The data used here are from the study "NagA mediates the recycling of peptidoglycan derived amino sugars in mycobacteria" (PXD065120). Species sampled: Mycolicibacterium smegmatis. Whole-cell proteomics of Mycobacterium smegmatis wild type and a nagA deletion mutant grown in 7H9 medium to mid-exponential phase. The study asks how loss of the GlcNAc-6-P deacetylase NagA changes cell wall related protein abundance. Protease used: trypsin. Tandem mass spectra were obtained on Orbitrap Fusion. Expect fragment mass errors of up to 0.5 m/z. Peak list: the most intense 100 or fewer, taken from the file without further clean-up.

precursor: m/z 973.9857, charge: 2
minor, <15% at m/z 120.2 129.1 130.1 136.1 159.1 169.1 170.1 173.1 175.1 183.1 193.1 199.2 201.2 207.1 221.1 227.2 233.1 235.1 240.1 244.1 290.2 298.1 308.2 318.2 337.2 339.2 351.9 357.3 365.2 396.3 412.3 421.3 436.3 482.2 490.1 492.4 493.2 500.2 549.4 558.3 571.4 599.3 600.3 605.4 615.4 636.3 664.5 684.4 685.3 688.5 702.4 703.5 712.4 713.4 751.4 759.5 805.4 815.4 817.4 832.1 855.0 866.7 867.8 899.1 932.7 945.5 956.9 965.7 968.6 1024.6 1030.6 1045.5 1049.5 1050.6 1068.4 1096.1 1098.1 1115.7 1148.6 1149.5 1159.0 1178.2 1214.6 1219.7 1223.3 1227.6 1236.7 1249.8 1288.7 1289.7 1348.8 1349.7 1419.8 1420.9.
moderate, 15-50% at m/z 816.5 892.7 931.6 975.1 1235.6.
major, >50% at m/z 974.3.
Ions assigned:
175.1: y1
233.1: a2
290.2: a3
318.2: b3
571.4: a6
599.3: b6
600.3: b6 13C
636.3: y6
684.4: a7
712.4: b7
713.4: b7 13C
751.4: y7
815.4: y16^2
892.7: y18^2
1049.5: y10
1050.6: y10 13C
1148.6: y11
1149.5: y11 13C
1235.6: y12
1236.7: y12 13C
1348.8: y13
1349.7: y13 13C
1419.8: y14
1420.9: y14 13C
Call: YPGPLAISVAQVDEMSGGR
Conf.: very strong
Modified residues: none | Calculated monoisotopic mass: 1945.9568 Da | Mass error: +0.0 ppm | Matched intensity: 23% | Cleavages seen: 10 of 18 | Species: Mycolicibacterium smegmatis | Measured neutral mass: 1945.957 Da | Residues the ladder does not order: P2-G3, P4-L5, A10-V12, E14-G18